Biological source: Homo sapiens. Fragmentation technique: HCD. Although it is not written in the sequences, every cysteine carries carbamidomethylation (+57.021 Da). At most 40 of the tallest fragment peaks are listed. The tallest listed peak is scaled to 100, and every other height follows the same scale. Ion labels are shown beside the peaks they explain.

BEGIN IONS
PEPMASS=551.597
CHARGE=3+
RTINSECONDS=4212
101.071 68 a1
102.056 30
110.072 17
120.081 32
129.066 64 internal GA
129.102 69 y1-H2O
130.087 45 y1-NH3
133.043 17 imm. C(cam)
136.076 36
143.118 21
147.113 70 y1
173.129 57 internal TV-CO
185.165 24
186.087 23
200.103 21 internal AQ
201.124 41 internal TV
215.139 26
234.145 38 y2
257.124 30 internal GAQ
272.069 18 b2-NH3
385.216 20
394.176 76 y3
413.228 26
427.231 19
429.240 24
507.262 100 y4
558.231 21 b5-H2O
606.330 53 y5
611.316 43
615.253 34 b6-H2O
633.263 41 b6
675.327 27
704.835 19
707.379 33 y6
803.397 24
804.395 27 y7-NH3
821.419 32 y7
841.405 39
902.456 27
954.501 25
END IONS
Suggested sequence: QCTSVGAQNTVICSK
Conf.: very high, 99%
PTMs: only the fixed ones
Elemental formula: C65H113N21O25S2
Cleavages seen: 8 of 14
Protein: Epithelial cell adhesion molecule (EPCAM, P16422)
Protein positions: 47-61
Taxon: Homo sapiens
Measured neutral mass: 1651.769 Da
Stretches of unproven order: Q1-G6, A7-Q8